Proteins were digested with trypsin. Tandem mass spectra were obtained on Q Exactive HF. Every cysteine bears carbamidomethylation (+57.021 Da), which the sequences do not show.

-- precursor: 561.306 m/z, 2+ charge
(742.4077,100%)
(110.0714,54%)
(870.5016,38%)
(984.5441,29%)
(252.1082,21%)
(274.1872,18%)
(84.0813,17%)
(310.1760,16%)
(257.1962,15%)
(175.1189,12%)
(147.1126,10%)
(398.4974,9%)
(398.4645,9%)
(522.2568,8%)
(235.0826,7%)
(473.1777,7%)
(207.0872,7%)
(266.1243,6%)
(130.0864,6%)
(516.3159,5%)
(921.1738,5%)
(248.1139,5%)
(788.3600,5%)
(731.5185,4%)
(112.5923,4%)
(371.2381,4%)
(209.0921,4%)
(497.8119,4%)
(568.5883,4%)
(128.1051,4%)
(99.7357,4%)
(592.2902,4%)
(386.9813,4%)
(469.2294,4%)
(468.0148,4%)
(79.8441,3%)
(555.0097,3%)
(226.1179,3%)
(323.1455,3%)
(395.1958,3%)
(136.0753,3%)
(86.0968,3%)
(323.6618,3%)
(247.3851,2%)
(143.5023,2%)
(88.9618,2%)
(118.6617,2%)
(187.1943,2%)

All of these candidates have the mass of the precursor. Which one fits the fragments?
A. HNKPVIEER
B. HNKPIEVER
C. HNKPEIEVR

C
Number of matched b and y ions: 5 for A, 5 for B and 7 for C.

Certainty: 0.99
Labelled peaks: 175.1189 [y1]; 274.1872 [y2]; 516.3159 [y4]; 742.4077 [y6]; 870.5016 [y7]; 984.5441 [y8]; 252.1082 [b2]; 235.0826 [b2-NH3]; 469.2294 [int(PEIE)]; 84.0813 [Imm-K-NH3]; 86.0968 [Imm-L/I]; 110.0714 [Imm-H]